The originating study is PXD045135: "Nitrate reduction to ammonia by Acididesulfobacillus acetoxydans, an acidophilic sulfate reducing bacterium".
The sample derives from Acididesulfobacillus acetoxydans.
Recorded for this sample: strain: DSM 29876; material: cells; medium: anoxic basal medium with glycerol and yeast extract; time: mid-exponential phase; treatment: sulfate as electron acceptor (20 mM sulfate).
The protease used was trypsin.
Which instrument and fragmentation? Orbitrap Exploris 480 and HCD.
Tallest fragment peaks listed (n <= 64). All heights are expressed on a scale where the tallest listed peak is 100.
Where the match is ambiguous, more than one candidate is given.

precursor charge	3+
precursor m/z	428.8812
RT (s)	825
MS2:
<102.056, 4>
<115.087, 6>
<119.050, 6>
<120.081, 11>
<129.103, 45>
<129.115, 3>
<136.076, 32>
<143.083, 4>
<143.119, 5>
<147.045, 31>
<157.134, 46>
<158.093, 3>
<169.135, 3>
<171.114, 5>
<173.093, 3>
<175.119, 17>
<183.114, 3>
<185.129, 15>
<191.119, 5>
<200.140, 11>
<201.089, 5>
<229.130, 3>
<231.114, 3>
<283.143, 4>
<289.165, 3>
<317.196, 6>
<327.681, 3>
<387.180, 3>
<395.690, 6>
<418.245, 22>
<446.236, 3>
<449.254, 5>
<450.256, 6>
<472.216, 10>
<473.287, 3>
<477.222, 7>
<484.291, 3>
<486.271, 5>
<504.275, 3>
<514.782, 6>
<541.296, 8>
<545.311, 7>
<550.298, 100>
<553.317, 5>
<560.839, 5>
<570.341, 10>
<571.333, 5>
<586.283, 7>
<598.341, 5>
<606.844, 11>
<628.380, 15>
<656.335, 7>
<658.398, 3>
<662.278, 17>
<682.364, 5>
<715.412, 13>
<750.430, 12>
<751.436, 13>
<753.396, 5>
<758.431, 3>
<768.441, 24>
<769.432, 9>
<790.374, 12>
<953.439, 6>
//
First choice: LAFYKDEENR
Assignment confidence: 99%
Molecular formula: C57H85N15O19
Theoretical neutral mass: 1283.6146 Da
Share of listed intensity explained: 27%
Bonds covered: 6 of 9
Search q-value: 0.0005
From protein: Cytochrome-c3 hydrogenase, gamma subunit (DEACI_2508, A0A8S0WPS0)
Protein's organism: Acididesulfobacillus acetoxydans
Measured neutral mass: 1283.622 Da
Order taken from the database: L1-A2, D6-E8
Ion assignments: 102.056 -> Imm-E | 120.081 -> Imm-F | 129.115 -> Imm-R | 136.076 -> Imm-Y | 157.134 -> a2+ | 158.093 -> y1-NH3+ | 175.119 -> y1+ | 185.129 -> b2+ | 289.165 -> y2+ | 387.180 -> y6-NH3++ | 395.690 -> y6++ | 477.222 -> y7++ | 662.278 -> y5+ | 790.374 -> y6+ | 953.439 -> y7+
Likely also present: ALAERDPLTAAR (3+), giving 317.196 -> y3+ | 418.245 -> y4+ | 628.380 -> y6+ | 753.396 -> b7+